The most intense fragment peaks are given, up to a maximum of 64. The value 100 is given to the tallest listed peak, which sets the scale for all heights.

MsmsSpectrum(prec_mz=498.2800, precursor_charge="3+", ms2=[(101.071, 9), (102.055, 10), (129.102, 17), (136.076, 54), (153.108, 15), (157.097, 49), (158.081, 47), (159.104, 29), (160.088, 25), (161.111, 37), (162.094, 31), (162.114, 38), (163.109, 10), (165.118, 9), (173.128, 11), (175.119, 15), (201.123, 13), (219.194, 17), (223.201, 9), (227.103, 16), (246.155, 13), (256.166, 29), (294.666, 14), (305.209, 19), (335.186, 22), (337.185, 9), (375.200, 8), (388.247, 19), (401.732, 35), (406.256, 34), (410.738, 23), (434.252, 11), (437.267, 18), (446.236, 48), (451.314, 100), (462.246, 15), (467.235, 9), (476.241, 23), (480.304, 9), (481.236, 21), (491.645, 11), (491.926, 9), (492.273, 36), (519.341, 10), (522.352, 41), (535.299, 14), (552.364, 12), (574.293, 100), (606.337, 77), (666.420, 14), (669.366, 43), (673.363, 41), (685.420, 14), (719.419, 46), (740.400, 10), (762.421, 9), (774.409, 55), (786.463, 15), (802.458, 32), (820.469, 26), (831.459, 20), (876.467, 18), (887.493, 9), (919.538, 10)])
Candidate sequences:
1. (itraq8)-ETALTVQAEAR, confident
PTMs: an iTRAQ 8-plex tag on the N-terminus; Monoisotopic mass: 1491.8200 Da; Bond coverage: 10 of 10; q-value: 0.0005; Protein match: Ribosomal protein L19 (PHATRDRAFT_30262, B7GAA5); Position in protein: 153-163; Taxon: Phaeodactylum tricornutum; Observed mass: 1491.818 Da; Order taken from the database: none
Fragment assignments: 101.07 (immonium Q), 102.06 (immonium E), 175.12 (y1), 246.16 (y2), 337.19 (y6^2), 375.20 (y3), 406.26 (a1), 434.25 (b1), 446.24 (y4), 492.27 (prec-H2O^3), 535.30 (b2), 574.29 (y5), 606.34 (b3), 673.36 (y6), 719.42 (b4), 774.41 (y7), 802.46 (b5-H2O), 820.47 (b5), 887.49 (y8), 919.54 (b6)

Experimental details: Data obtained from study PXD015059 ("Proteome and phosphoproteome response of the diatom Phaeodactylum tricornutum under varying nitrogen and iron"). Species: Phaeodactylum tricornutum. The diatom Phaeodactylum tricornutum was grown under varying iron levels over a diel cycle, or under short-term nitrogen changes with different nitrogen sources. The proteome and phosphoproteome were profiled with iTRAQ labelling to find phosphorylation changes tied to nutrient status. Recorded for this sample: material: cells. Peptides were generated by digestion with trypsin. MS used: LTQ Orbitrap Velos.